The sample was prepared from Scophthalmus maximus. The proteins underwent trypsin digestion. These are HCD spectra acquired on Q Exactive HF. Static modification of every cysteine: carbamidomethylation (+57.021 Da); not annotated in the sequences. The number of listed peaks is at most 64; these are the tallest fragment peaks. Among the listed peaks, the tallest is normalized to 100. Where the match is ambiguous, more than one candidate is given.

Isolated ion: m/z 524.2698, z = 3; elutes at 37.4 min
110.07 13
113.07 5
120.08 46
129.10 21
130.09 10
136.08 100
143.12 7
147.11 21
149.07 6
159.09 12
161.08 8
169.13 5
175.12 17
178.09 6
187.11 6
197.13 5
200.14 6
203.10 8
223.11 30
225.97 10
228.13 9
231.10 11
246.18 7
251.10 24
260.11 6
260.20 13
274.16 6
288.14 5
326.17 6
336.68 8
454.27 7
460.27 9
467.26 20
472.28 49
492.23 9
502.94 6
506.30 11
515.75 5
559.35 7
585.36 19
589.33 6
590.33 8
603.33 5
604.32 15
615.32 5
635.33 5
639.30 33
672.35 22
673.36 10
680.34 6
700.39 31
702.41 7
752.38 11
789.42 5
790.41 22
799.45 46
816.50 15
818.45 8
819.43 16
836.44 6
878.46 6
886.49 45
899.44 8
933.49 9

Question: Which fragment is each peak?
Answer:
120.08: imm(F)
129.10: y1-H2O
130.09: y1-NH3
147.11: y1
175.12: b3-H2O^2
203.10: y3^2
336.68: b6^2
454.27: b4
492.23: y4
639.30: y5
672.35: b6
752.38: y6
819.43: b7
899.44: y7

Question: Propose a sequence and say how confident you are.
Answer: RPISAM[Oxidation]FIFSEEK (99%)